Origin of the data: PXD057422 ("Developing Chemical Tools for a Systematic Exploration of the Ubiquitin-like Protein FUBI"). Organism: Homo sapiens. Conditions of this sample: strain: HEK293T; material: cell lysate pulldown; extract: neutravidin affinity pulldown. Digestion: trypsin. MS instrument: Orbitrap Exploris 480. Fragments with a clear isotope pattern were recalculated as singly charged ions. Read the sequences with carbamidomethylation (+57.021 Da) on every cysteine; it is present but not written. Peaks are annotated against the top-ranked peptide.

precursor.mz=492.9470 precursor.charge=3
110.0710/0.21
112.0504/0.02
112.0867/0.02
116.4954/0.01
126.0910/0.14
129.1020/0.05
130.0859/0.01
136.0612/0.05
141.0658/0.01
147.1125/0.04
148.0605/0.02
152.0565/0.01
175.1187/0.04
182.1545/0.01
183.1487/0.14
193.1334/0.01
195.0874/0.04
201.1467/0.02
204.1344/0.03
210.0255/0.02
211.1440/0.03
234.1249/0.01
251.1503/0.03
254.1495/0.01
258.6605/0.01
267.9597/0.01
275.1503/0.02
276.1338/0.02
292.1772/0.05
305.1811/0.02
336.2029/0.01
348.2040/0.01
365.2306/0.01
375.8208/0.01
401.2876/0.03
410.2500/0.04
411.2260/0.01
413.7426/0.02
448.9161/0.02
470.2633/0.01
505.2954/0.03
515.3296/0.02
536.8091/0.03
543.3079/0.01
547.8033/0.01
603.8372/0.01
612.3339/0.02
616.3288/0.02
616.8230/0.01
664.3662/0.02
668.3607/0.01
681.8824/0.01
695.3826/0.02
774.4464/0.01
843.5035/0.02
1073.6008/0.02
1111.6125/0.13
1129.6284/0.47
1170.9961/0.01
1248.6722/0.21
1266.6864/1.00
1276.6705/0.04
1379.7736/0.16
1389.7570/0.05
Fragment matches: no ion series assigned
Leading candidate: not identified
Observed mass: 1475.819 Da